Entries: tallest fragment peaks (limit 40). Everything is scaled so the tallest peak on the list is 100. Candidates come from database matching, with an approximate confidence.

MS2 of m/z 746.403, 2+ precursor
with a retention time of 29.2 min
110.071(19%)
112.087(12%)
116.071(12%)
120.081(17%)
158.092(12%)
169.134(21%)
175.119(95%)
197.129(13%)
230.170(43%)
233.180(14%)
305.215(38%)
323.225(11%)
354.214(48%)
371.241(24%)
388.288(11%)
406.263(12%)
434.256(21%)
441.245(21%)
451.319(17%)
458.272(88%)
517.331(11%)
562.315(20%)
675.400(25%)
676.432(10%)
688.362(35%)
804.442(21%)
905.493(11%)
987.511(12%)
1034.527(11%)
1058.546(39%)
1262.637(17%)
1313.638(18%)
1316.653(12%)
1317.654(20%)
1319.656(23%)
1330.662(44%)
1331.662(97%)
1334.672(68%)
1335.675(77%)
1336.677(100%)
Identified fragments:
- y1+, 175.119
- y4+, 458.272
- y3-NH3+, 354.214
- y10+, 1058.546
- tag ion, 305.215
- y6+, 688.362
- b4+, 675.400
- y3+, 371.241
- b1+, 434.256
- y4-NH3+, 441.245
- int. PV-CO, 169.134
- b5+, 804.442
- b3+, 562.315
- int. PV, 197.129
- immonium R-NH3, 112.087
- a1+, 406.263
- y9+, 987.511
- y1-NH3+, 158.092
- b6+, 905.493
- b7+, 1034.527
First choice: [TMTpro]-EAGLETESPVR
Match probability: 99%
Alternatives: none found
Modified residues: a TMTpro tag on the N-terminus; Chemical formula: C57[13C]7H107N15[15N]2O23; Calculated mass: 1490.7901 Da; Share of listed intensity explained: 47%; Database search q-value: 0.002; Species: Homo sapiens; Termini: one end was not made by the enzyme; Stretches of unproven order: P9-V10

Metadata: Organism: Homo sapiens. Experimental condition: strain: LNCaP; material: nuclear lysate. Protease for the digest: trypsin. Acquisition: HCD on Orbitrap Exploris 480.